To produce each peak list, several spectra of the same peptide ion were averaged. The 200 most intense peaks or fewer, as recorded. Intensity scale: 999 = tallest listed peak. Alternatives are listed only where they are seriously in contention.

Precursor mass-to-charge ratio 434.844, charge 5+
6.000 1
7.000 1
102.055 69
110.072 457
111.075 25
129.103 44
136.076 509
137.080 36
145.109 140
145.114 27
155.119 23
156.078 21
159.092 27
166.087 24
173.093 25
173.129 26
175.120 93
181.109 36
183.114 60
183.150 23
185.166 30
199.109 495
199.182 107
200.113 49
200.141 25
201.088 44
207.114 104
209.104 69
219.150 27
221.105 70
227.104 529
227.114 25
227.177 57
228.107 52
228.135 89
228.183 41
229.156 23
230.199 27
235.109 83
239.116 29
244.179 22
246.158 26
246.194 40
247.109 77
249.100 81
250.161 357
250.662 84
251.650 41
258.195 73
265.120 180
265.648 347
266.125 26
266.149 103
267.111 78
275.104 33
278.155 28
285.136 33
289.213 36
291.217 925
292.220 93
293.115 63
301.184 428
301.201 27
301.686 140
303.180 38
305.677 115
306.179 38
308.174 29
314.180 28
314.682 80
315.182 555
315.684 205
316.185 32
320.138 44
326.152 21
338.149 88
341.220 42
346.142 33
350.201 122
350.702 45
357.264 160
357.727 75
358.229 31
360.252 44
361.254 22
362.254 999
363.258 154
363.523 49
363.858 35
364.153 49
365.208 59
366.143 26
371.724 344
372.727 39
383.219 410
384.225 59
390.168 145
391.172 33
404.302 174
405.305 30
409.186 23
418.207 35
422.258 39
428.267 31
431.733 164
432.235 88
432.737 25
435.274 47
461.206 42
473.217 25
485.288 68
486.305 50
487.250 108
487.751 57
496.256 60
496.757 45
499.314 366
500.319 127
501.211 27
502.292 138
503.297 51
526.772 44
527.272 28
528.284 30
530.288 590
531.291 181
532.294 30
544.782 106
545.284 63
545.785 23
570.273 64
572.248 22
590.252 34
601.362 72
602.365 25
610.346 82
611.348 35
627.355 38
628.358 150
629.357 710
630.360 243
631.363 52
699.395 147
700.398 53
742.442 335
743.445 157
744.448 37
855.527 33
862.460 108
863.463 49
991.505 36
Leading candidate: [iTRAQ4plex]-THFVLLNIPEYAEHAK[iTRAQ4plex]
Estimated confidence: 99%
Lower-ranked matches: none in contention
Formula: C96[13C]6H156N24[15N]2O26 | Residues whose order the peaks leave open: none
Fragment matches: imm(E) = 102.06, imm(H) = 110.07, imm(H) isotope = 111.08, imm(Y) = 136.08, imm(Y) isotope = 137.08, intact tag = 145.11, int(AE-CO) = 173.09, int(HA-CO) = 181.11, int(PE-CO) = 199.11, int(LL-CO) = 199.18, int(PE-CO) isotope = 200.11, int(LN-CO) = 200.14, int(AE) = 201.09, int(YA-CO) = 207.11, int(HA) = 209.10, int(PE) = 227.10, int(LL) = 227.18, int(PE) isotope = 228.11, int(LN) = 228.14, int(YA) = 235.11, int(EH-CO) = 239.12, b1+ = 246.16, int(EH-H2O) = 249.10, y3++ = 250.16, y3++ isotope = 250.66, int(EY-CO) = 265.12, b3++ = 265.65, int(EY-CO) isotope = 266.13, b3++ isotope = 266.15, int(EH) = 267.11, int(EY-H2O) = 275.10, int(HF) = 285.14, y1+ = 291.22, y1+ isotope = 292.22, int(EY) = 293.12, y4-H2O++ = 305.68, y4-H2O++ isotope = 306.18, y4++ = 314.68, b4++ = 315.18, b4++ isotope = 315.68, b4++ 2nd isotope = 316.19, int(AEH-H2O) = 320.14, int(AEH) = 338.15, int(LLN) = 341.22, int(EYA-H2O) = 346.14, y5++ = 350.20, y5++ isotope = 350.70, y2+ = 362.25, y2+ isotope = 363.26, y8+++ = 363.52, y8+++ isotope = 363.86, int(EYA) = 364.15, b2-H2O+ = 365.21, b5++ = 371.72, b2+ = 383.22, b2+ isotope = 384.23, int(PEY) = 390.17, int(PEY) isotope = 391.17, int(AEHA) = 409.19, b6++ = 428.27, y6++ = 431.73, y6++ isotope = 432.24, y6++ 2nd isotope = 432.74, int(PEYA) = 461.21, b7++ = 485.29, y7-H2O++ = 487.25, y7-H2O++ isotope = 487.75, y7++ = 496.26, y7++ isotope = 496.76, y3+ = 499.31, y3+ isotope = 500.32, int(YAEH) = 501.21, a3+ = 502.29, a3+ isotope = 503.30, b3+ = 530.29, b3+ isotope = 531.29, b3+ 2nd isotope = 532.29, y8++ = 544.78, y8++ isotope = 545.28, y8++ 2nd isotope = 545.79, int(PEYAE) = 590.25, a4+ = 601.36, a4+ isotope = 602.37, y4-H2O+ = 610.35, y4-H2O+ isotope = 611.35, y4+ = 628.36, b4+ = 629.36, b4+ isotope = 630.36, b4+ 2nd isotope = 631.36, y5+ = 699.40, y5+ isotope = 700.40, b5+ = 742.44, b5+ isotope = 743.45, b5+ 2nd isotope = 744.45, b6+ = 855.53, y6+ = 862.46, y6+ isotope = 863.46, y7+ = 991.51

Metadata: Derived from Plasmodium falciparum. Fragmentation | HCD.